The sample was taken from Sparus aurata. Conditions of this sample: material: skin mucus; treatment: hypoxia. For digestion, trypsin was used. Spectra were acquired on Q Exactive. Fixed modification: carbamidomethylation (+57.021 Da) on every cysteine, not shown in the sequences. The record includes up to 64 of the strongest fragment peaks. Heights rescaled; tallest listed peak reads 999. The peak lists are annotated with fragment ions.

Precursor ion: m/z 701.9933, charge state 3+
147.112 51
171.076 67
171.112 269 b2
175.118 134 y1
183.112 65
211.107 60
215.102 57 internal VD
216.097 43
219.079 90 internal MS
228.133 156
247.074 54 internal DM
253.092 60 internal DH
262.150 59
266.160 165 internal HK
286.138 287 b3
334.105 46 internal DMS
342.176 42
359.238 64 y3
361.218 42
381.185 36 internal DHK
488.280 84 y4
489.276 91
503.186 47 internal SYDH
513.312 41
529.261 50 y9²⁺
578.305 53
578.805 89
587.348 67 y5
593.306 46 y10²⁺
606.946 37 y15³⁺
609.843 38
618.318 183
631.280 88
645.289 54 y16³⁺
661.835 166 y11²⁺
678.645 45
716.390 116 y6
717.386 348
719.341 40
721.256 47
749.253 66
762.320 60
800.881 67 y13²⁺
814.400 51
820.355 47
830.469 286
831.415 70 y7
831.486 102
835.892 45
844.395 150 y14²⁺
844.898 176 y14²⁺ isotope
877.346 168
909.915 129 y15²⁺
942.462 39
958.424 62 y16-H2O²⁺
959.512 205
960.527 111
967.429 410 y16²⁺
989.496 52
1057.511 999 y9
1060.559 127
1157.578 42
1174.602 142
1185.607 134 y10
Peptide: AVDMSYDHKPEDEVELAR (confidence 0.99)
Theoretical neutral mass: 2102.9579 Da
Precursor error: +0.1 ppm
Matched intensity: 56%
Cleavages seen: 13 of 17
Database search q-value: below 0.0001
Species: Sparus aurata
Precursor neutral mass: 2102.958 Da
Order not fixed by the main ion series: A1-V2, Y6-D7, P10-E11, L16-A17